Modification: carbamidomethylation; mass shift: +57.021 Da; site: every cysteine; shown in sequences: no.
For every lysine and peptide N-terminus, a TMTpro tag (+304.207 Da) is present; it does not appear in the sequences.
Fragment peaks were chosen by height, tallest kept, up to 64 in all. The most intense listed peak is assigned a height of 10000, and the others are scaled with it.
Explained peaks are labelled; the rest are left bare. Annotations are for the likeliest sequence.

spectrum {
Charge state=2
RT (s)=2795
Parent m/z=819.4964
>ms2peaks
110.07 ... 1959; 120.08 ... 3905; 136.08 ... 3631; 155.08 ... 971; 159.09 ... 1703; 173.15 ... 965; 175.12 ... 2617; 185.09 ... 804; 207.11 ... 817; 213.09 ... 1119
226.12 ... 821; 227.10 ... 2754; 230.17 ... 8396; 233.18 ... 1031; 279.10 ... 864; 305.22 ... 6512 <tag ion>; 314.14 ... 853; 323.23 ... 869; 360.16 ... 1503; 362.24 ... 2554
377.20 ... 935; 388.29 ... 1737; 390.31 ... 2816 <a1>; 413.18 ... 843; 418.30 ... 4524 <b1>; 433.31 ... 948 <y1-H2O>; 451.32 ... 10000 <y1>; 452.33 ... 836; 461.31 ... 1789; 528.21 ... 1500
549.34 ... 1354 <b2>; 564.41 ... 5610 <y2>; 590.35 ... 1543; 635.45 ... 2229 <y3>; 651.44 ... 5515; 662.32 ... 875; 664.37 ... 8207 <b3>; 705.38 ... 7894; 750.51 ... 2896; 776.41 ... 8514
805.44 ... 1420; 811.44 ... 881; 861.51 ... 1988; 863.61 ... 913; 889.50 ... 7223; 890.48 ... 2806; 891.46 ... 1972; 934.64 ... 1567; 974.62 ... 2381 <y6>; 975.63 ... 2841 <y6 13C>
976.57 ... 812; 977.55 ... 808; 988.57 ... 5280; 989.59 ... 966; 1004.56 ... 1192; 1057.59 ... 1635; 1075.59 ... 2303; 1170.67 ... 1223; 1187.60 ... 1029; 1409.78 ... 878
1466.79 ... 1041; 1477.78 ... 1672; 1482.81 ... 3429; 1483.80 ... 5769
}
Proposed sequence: IMDPEIALK, probability 0.98
Mods: only the fixed ones
Elemental formula: C62[13C]14H130N12[15N]4O20S
Error: +3.9 ppm
Intensity explained: 28%
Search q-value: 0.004
Taxon: Mus musculus
Neutral mass: 1636.978 Da
Order not fixed by the main ion series: P4-I6
Another precursor seems to contribute: GVEDALVSLK/2 at m/z 820.00, with 461.31 b2 | 590.35 b3 | 651.44 y3 | 705.38 b4 | 750.51 y4 | 776.41 b5 | 889.50 b6 | 988.57 b7

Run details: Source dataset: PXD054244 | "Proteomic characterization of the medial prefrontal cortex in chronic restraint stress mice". The sample was taken from Mus musculus. The sample: material: medial prefrontal cortex. Digestion enzyme: trypsin. These spectra were measured on Orbitrap Fusion Lumos.